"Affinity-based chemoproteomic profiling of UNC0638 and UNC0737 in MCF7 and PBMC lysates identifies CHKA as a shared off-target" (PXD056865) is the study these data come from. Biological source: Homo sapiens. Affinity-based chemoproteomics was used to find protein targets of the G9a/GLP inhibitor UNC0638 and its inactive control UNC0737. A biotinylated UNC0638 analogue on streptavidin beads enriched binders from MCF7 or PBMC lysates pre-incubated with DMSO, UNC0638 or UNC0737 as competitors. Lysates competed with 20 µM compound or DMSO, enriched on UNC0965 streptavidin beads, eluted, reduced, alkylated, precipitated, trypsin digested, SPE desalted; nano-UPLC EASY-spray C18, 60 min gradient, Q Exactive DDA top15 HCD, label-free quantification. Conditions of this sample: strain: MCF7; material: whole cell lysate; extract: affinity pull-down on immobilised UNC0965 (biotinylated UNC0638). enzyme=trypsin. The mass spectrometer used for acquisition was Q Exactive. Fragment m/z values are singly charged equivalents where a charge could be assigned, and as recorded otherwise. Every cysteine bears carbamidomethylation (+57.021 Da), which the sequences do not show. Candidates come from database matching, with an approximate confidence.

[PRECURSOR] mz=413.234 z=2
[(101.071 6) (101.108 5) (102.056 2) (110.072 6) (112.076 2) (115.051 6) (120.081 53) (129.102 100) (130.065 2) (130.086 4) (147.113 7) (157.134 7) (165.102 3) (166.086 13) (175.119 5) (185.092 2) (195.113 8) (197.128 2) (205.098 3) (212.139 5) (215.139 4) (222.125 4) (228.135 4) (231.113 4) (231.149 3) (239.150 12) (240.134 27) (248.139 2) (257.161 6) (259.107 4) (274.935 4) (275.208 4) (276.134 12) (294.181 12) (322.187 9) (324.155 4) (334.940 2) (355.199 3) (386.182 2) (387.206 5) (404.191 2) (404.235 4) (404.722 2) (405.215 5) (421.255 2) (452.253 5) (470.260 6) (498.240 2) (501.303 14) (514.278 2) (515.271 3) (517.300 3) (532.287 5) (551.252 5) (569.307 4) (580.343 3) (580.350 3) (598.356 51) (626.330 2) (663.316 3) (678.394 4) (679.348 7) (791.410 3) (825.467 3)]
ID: no reliable match